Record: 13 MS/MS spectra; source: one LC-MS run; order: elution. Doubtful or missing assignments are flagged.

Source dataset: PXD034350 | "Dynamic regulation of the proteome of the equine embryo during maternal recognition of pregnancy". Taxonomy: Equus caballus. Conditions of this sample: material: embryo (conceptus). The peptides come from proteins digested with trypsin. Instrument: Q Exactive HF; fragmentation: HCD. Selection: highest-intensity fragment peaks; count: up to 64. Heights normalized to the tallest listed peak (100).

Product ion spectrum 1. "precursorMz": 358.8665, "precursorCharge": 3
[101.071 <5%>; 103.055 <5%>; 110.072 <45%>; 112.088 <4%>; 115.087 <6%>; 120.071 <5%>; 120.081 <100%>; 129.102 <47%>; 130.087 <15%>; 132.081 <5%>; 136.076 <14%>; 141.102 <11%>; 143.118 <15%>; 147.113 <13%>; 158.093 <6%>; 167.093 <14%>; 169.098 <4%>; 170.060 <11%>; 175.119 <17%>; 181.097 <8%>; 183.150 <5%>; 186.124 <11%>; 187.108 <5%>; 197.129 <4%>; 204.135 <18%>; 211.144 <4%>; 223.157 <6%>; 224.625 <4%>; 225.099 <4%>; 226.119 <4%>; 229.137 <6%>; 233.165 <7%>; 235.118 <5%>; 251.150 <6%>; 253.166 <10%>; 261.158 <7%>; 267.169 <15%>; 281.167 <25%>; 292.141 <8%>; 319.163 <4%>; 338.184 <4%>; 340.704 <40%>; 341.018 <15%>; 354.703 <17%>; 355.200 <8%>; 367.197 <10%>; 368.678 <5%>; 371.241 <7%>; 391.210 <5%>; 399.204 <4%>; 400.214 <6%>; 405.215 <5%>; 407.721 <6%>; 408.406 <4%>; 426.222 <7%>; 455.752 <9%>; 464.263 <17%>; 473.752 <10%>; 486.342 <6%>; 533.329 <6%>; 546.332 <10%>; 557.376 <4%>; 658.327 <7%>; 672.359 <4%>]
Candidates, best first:
1. FLRPH[+57.0215]YGK (75%)
Fragment matches:
* 110.072 = imm(H)
* 112.088 = imm(R-NH3)
* 120.081 = imm(F)
* 129.102 = y1-H2O
* 130.087 = y1-NH3
* 136.076 = imm(Y)
* 147.113 = y1
* 186.124 = y2-H2O
* 187.108 = y2-NH3
* 204.135 = y2
* 233.165 = a2
* 261.158 = b2
* 292.141 = int PH[+57.0215]
* 354.703 = b5++
* 367.197 = y3
* 399.204 = y6-NH3++
* 407.721 = y6++
* 455.752 = y7-NH3++
* 464.263 = y7++
* 658.327 = y5

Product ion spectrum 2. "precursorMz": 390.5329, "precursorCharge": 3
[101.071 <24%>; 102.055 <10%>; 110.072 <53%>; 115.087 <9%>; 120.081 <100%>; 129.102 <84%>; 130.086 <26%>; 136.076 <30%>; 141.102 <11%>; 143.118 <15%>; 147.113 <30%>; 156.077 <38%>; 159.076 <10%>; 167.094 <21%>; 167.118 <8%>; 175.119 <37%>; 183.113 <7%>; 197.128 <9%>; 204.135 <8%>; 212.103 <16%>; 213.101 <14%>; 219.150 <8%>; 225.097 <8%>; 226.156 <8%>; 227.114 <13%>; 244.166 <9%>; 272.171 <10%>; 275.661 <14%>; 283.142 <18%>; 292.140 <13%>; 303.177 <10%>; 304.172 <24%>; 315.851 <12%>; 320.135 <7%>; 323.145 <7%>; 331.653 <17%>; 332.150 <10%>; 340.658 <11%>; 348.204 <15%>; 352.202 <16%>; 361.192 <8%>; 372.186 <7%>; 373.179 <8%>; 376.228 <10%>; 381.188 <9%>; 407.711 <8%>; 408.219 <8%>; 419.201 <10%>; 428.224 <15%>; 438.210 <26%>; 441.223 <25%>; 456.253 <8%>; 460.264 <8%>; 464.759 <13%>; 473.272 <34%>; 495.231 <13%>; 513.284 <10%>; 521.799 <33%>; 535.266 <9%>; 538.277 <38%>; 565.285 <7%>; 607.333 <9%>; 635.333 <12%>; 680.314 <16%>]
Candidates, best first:
1. [+57.0215]-FVHPPPPNAH (45%)
2. FVH[+57.0215]PPPPNAH (25%)
These differ only in where the modification sits.
Fragment matches (best match):
* 110.072 = imm(H)
* 120.081 = imm(F)
* 156.077 = y1
* 227.114 = y2
* 283.142 = int PNA
* 323.145 = y3-H2O
* 438.210 = y4
* 441.223 = b3
* 535.266 = y5
* 538.277 = b4
* 607.333 = a5
* 635.333 = b5

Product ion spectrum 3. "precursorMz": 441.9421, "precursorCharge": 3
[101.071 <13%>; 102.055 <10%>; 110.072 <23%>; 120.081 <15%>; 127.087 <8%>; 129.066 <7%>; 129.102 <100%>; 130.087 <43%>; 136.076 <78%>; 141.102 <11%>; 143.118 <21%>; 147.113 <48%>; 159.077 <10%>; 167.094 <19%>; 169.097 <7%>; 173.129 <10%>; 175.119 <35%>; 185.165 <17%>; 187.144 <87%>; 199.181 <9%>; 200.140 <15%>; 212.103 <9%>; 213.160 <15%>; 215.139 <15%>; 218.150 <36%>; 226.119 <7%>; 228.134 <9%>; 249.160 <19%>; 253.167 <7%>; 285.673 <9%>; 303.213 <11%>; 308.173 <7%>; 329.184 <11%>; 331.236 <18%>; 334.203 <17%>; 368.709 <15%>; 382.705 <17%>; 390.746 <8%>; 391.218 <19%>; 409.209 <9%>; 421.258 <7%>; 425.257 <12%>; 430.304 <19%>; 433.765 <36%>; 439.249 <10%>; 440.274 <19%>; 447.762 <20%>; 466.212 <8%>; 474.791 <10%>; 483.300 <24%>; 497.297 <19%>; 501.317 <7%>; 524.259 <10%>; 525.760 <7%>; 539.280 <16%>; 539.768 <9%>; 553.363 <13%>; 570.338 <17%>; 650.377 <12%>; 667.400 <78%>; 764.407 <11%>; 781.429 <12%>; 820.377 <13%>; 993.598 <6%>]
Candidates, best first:
1. LRKD[+57.0215]PNIVIAK (55%)
2. LRK[+57.0215]DPNIVIAK (20%)
These differ only in where the modification sits.
Fragment matches (best match):
* 127.087 = b2-NH3++
* 129.102 = y1-H2O
* 130.087 = y1-NH3
* 147.113 = y1
* 200.140 = y2-H2O
* 218.150 = y2
* 253.167 = b2-NH3
* 285.673 = b4++
* 331.236 = y3
* 334.203 = b5++
* 382.705 = b6-NH3++
* 391.218 = b6++
* 430.304 = y4
* 439.249 = b7-NH3++
* 447.762 = b7++
* 497.297 = b8++
* 570.338 = b4
* 667.400 = b5
* 764.407 = b6-NH3
* 781.429 = b6
* 993.598 = b8

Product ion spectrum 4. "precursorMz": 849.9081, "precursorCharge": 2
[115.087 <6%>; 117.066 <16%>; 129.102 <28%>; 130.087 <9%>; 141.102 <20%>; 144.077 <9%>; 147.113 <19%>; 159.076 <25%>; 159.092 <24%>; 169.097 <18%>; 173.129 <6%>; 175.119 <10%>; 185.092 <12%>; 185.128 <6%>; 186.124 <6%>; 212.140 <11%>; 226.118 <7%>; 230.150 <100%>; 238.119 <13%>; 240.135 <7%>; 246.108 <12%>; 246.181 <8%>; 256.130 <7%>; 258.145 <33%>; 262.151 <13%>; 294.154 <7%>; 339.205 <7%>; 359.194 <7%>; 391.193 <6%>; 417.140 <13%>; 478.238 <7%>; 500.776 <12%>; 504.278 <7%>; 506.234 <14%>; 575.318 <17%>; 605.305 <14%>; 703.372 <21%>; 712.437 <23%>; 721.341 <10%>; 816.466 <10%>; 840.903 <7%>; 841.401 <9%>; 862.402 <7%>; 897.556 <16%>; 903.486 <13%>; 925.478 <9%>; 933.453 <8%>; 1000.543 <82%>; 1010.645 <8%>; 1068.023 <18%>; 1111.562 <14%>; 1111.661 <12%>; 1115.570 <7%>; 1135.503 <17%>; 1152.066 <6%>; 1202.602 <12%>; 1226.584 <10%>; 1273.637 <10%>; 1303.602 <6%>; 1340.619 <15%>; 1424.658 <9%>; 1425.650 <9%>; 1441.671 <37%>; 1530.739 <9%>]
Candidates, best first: unassigned

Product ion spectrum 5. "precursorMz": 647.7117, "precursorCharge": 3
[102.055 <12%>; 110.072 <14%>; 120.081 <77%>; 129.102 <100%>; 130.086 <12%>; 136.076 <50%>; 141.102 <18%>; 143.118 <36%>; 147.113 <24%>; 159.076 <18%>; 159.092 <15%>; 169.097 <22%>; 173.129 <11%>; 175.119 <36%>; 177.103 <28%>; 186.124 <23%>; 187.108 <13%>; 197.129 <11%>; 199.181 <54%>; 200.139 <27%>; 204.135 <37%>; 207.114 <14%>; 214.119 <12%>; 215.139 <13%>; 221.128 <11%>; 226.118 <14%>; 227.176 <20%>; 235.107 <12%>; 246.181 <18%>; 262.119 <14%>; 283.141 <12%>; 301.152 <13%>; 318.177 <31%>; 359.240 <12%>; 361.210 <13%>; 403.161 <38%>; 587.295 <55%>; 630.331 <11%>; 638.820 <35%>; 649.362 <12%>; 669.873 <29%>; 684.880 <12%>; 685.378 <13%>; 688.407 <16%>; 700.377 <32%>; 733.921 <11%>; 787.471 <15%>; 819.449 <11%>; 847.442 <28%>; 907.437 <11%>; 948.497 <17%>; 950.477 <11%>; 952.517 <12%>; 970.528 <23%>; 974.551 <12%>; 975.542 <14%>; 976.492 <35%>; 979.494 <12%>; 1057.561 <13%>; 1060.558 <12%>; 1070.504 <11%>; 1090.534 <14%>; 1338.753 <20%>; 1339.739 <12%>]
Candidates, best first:
1. LITFKPALSPD[+57.0215]KVDALR (15%)
2. LITFKPALSPDKVD[+57.0215]ALR (15%)
3. LITFKPALSPDK[+57.0215]VDALR (5%)
These differ only in where the modification sits.
Fragment matches (best match):
* 120.081 = imm(F)
* 175.119 = y1
* 199.181 = a2
* 227.176 = b2
* 359.240 = y3
* 669.873 = y12++
* 733.921 = y13++
* 952.517 = y8-H2O
* 970.528 = y8
* 1057.561 = y9
* 1338.753 = y12

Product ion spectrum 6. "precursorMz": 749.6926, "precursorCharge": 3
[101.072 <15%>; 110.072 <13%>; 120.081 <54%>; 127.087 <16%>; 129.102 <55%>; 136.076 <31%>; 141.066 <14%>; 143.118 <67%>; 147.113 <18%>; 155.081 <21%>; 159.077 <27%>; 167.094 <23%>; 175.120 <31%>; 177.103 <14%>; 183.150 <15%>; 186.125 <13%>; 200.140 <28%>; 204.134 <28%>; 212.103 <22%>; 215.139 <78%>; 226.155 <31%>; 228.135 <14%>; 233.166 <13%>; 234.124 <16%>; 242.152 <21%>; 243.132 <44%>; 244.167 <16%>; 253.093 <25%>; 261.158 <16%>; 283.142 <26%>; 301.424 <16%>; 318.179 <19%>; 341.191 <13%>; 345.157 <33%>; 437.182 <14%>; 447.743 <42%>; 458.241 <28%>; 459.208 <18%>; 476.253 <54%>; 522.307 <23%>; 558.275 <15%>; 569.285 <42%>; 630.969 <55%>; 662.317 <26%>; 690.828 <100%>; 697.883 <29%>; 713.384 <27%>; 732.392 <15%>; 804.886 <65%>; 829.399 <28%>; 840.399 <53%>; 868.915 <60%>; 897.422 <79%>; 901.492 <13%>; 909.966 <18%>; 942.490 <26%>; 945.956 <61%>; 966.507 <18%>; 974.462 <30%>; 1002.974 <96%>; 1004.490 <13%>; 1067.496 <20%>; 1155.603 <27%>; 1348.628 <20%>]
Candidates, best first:
1. LEGGPGGALDGADADTRD[+57.0215]LFSR (40%)
2. LEGGPGGALDGADAD[+57.0215]TRDLFSR (30%)
These differ only in where the modification sits.
Fragment matches (best match):
* 120.081 = imm(F)
* 127.087 = int GP-CO
* 155.081 = int GP
* 175.120 = y1
* 212.103 = int GGP
* 215.139 = a2
* 233.166 = int LF-CO
* 242.152 = int GAL
* 243.132 = b2
* 261.158 = int LF
* 283.142 = int PGGA
* 476.253 = y7++
* 522.307 = y4
* 569.285 = y9++
* 662.317 = y11++
* 690.828 = y12++
* 804.886 = y14++
* 840.399 = y15++
* 868.915 = y16++
* 897.422 = y17++
* 945.956 = y18++
* 974.462 = y19++
* 1002.974 = y20++
* 1067.496 = y21++

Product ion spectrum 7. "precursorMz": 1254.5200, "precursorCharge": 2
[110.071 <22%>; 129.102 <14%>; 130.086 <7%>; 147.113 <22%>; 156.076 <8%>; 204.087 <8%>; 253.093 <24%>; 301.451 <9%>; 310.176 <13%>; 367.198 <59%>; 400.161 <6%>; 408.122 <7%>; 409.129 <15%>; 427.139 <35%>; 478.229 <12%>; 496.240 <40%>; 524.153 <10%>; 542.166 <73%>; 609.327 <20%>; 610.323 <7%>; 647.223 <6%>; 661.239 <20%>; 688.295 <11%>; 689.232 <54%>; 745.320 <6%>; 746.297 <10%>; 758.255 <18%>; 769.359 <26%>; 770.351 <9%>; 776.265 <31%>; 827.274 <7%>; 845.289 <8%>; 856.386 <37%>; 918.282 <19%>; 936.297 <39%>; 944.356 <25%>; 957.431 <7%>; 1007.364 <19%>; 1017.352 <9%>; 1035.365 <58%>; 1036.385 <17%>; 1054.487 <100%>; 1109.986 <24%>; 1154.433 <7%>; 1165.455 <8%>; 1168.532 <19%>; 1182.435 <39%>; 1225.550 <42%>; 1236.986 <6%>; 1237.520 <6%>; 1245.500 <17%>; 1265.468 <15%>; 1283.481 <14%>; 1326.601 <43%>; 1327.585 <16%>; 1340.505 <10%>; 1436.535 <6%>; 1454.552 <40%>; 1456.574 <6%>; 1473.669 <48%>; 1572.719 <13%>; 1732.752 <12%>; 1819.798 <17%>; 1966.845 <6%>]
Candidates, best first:
1. [+43.0058]-MDHDFSC[+57.0215]VFTGNPTSC[+57.0215]IEGYK (90%)
Explained intensity: 87%; Bonds covered: 19 of 20; Protein match: Uncharacterized protein (LOC102148236, A0A9L0RG39); Taxon: Equus caballus
Fragment matches:
* 110.071 = imm(H)
* 129.102 = y1-H2O
* 130.086 = y1-NH3
* 147.113 = y1
* 253.093 = int DH
* 310.176 = y2
* 367.198 = y3
* 400.161 = int HDF
* 409.129 = b3-H2O
* 427.139 = b3
* 478.229 = y4-H2O
* 496.240 = y4
* 524.153 = b4-H2O
* 542.166 = b4
* 609.327 = y5
* 661.239 = a5
* 688.295 = int PTSC[+57.0215]IE
* 689.232 = b5
* 758.255 = b6-H2O
* 769.359 = y6
* 776.265 = b6
* 856.386 = y7
* 918.282 = b7-H2O
* 936.297 = b7
* 957.431 = y8
* 1007.364 = a8
* 1017.352 = b8-H2O
* 1035.365 = b8
* 1054.487 = y9
* 1109.986 = y19++
* 1154.433 = a9
* 1168.532 = y10
* 1182.435 = b9
* 1225.550 = y11
* 1245.500 = precursor-H2O++
* 1265.468 = b10-H2O
* 1283.481 = b10
* 1326.601 = y12
* 1340.505 = b11
* 1436.535 = b12-H2O
* 1454.552 = b12
* 1473.669 = y13
* 1572.719 = y14
* 1732.752 = y15
* 1819.798 = y16

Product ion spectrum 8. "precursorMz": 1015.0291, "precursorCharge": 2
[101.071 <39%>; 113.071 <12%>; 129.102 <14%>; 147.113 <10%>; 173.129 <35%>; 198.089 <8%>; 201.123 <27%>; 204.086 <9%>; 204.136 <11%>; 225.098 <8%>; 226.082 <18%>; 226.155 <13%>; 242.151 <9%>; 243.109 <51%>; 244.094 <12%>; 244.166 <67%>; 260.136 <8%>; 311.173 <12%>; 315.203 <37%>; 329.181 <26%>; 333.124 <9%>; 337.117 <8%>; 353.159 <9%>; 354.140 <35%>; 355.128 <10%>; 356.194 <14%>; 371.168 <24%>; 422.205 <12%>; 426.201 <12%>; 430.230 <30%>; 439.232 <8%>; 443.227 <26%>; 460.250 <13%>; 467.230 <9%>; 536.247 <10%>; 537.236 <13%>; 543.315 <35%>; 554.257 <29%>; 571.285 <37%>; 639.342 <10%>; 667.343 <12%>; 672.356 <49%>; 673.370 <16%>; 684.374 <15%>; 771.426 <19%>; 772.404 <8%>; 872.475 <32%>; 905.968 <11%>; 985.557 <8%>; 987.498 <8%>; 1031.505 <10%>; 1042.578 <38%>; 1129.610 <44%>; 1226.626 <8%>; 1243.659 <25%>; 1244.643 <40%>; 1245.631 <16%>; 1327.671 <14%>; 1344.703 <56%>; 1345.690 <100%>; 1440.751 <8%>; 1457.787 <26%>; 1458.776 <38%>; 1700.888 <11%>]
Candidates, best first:
1. SLQNQITN[+0.9840]SGLTVELDAPK (90%)
2. SLQNQITNSGLTVELDAPK via the M+1 peak (5%)
Either deamidation, or the instrument picked a heavier isotope.
Explained intensity: 71%; Bonds covered: 17 of 18
Fragment matches (best match):
* 101.071 = imm(Q)
* 129.102 = y1-H2O
* 147.113 = y1
* 173.129 = a2
* 201.123 = b2
* 226.155 = y2-H2O
* 242.151 = int LQ
* 243.109 = int QN
* 244.166 = y2
* 311.173 = b3-H2O
* 315.203 = y3
* 329.181 = b3
* 356.194 = int LQN
* 371.168 = int QNQ
* 426.201 = b4-NH3
* 430.230 = y4
* 443.227 = b4
* 543.315 = y5
* 554.257 = b5-NH3
* 571.285 = b5
* 667.343 = b6-NH3
* 672.356 = y6
* 684.374 = b6
* 771.426 = y7
* 872.475 = y8
* 905.968 = y17-H2O++
* 985.557 = y9
* 1042.578 = y10
* 1129.610 = y11
* 1226.626 = y12-H2O
* 1244.643 = y12
* 1327.671 = y13-H2O
* 1345.690 = y13
* 1440.751 = y14-H2O
* 1458.776 = y14
* 1700.888 = y16

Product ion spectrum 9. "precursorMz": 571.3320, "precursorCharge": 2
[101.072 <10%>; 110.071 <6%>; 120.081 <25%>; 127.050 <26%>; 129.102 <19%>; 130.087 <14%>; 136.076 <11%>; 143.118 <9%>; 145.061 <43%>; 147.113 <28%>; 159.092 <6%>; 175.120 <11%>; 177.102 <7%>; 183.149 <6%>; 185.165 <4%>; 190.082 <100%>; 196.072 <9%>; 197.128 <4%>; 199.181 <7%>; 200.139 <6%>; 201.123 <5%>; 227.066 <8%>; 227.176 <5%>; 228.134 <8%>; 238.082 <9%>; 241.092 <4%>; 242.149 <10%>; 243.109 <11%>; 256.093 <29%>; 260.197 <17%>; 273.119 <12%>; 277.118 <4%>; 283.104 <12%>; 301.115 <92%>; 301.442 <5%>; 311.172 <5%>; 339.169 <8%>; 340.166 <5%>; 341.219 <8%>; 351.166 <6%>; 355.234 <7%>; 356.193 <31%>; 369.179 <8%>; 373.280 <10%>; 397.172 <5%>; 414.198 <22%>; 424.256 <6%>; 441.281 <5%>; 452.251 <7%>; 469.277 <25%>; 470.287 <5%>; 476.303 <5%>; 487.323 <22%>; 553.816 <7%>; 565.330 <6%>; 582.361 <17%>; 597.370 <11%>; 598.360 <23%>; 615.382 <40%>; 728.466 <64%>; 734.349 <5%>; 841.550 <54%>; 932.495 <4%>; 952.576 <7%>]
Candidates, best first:
1. D[+57.0215]QLIQNLLK (40%)
2. [+57.0215]-DQLIQNLLK (35%)
These differ only in where the modification sits.
Fragment matches (best match):
* 101.072 = imm(Q)
* 129.102 = y1-H2O
* 130.087 = y1-NH3
* 145.061 = a1
* 147.113 = y1
* 199.181 = int LI-CO
* 200.139 = int NL-CO
* 227.176 = int LI
* 228.134 = int NL
* 242.149 = int QL
* 243.109 = int QN
* 260.197 = y2
* 273.119 = a2
* 283.104 = b2-H2O
* 301.115 = b2
* 341.219 = int NLL
* 355.234 = int QLI
* 356.193 = int IQN
* 373.280 = y3
* 397.172 = b3-NH3
* 414.198 = b3
* 469.277 = int LIQN
* 487.323 = y4
* 598.360 = y5-NH3
* 615.382 = y5
* 728.466 = y6
* 841.550 = y7
* 952.576 = y8-NH3

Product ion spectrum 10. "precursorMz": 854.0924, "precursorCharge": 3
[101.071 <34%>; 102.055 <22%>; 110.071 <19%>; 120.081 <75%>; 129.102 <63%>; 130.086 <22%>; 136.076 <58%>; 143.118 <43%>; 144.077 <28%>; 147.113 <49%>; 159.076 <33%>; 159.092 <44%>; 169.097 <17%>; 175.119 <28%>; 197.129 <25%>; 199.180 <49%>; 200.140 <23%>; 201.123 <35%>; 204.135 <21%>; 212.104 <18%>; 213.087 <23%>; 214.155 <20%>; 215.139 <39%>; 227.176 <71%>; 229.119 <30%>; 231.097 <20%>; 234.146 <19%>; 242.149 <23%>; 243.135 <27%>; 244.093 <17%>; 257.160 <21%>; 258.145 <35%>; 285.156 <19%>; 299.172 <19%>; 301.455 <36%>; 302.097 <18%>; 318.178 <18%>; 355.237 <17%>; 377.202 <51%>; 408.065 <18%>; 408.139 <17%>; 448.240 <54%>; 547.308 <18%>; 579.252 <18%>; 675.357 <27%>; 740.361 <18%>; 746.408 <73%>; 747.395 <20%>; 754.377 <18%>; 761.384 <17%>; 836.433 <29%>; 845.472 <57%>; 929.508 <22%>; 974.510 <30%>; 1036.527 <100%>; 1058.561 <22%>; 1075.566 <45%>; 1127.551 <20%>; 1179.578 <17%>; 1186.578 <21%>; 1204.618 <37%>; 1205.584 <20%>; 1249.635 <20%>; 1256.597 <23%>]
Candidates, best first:
1. LLIQESEAAGDEVETEVAQVATEK via the M+1 peak (98%)
Explained intensity: 41%; Bonds covered: 12 of 23; Protein match: Nuclear autoantigenic sperm protein (NASP, A0A5F5PSF2); Taxon: Equus caballus
Fragment matches:
* 101.071 = imm(Q)
* 102.055 = imm(E)
* 129.102 = y1-H2O
* 130.086 = y1-NH3
* 147.113 = y1
* 199.180 = a2
* 227.176 = b2
* 244.093 = int AGD
* 258.145 = y2-H2O
* 299.172 = int VAQ
* 302.097 = int GDE
* 355.237 = int LIQ
* 377.202 = y3
* 448.240 = y4
* 547.308 = y5
* 746.408 = y7
* 845.472 = y8
* 974.510 = y9
* 1075.566 = y10
* 1127.551 = b11
* 1204.618 = y11
* 1256.597 = b12

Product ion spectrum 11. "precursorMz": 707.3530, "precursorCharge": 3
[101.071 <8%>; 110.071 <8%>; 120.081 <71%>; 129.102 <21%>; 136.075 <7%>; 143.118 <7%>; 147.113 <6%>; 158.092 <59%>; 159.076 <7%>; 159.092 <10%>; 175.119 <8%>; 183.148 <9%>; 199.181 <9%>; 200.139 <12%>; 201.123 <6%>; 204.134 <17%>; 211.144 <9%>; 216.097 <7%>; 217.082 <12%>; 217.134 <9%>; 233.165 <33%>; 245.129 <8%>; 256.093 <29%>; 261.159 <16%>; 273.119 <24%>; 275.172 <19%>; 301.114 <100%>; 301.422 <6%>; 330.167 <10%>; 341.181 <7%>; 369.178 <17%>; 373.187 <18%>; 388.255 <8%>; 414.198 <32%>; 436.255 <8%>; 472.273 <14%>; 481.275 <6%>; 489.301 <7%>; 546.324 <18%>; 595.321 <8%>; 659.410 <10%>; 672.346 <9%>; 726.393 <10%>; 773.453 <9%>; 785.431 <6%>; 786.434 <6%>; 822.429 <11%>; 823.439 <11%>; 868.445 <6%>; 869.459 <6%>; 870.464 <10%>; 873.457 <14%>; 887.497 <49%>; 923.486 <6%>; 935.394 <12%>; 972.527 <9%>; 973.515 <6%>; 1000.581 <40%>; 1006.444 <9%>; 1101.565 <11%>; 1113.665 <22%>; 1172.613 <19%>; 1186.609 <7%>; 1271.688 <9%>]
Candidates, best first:
1. SEIVPLFTNLASDEQDSVR (55%)
Fragment matches:
* 101.071 = imm(Q)
* 120.081 = imm(F)
* 158.092 = y1-NH3
* 175.119 = y1
* 217.082 = b2
* 330.167 = b3
* 786.434 = b7
* 887.497 = b8
* 1006.444 = y9

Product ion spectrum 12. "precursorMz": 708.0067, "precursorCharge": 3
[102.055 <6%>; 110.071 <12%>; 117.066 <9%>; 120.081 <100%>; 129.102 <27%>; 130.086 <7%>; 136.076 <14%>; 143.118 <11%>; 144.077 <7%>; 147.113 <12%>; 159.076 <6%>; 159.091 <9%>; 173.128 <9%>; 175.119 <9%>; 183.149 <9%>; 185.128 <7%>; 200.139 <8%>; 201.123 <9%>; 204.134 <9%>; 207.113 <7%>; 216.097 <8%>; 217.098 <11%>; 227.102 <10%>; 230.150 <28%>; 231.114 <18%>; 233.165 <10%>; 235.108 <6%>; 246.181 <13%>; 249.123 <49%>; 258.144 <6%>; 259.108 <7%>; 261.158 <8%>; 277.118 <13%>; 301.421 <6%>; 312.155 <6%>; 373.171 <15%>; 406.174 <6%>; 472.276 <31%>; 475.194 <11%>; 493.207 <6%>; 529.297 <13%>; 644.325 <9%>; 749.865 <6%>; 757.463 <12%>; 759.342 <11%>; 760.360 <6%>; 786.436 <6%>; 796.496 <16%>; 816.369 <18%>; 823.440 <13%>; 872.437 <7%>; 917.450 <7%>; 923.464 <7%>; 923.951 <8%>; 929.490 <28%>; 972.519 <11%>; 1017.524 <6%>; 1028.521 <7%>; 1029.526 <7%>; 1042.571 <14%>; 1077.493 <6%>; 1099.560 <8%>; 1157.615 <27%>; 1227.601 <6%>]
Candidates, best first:
1. EFFSLFDHAVLGDD[+57.0215]PEVK (35%)
2. EFFSLFDHAVLGDDPE[+57.0215]VK (35%)
These differ only in where the modification sits.
Fragment matches (best match):
* 102.055 = a1
* 110.071 = imm(H)
* 120.081 = imm(F)
* 129.102 = y1-H2O
* 130.086 = y1-NH3
* 147.113 = y1
* 173.128 = int SL-CO
* 201.123 = int SL
* 207.113 = int FS-CO
* 217.098 = int FS-H2O
* 227.102 = int PE
* 233.165 = int LF-CO
* 235.108 = int FS
* 246.181 = y2
* 249.123 = a2
* 259.108 = b2-H2O
* 261.158 = int LF
* 277.118 = b2
* 406.174 = b3-H2O
* 472.276 = y4
* 493.207 = b4-H2O
* 644.325 = y5
* 749.865 = y13++
* 759.342 = y6
* 816.369 = y7
* 923.464 = y16++
* 1028.521 = y9
* 1029.526 = y9 iso1
* 1099.560 = y10

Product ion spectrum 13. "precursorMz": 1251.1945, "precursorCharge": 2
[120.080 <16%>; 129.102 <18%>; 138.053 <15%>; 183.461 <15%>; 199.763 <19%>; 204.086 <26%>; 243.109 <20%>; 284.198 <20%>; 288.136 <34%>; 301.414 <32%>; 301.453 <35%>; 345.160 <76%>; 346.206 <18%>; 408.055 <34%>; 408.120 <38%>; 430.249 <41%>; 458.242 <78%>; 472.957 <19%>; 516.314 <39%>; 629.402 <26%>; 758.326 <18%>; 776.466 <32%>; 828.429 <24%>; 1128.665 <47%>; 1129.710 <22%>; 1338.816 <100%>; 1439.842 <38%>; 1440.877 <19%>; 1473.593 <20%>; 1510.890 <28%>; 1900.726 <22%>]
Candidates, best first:
1. [+43.0058]-LMGLIEQYATPLPAAIFLGLAQK (85%)
Explained intensity: 64%; Bonds covered: 12 of 22
Fragment matches:
* 120.080 = imm(F)
* 129.102 = a1
* 284.198 = int GLI
* 288.136 = b2
* 345.160 = b3
* 346.206 = y3
* 430.249 = a4
* 458.242 = b4
* 516.314 = y5
* 629.402 = y6
* 776.466 = y7
* 828.429 = b7
* 1128.665 = y11
* 1338.816 = y13
* 1439.842 = y14
* 1510.890 = y15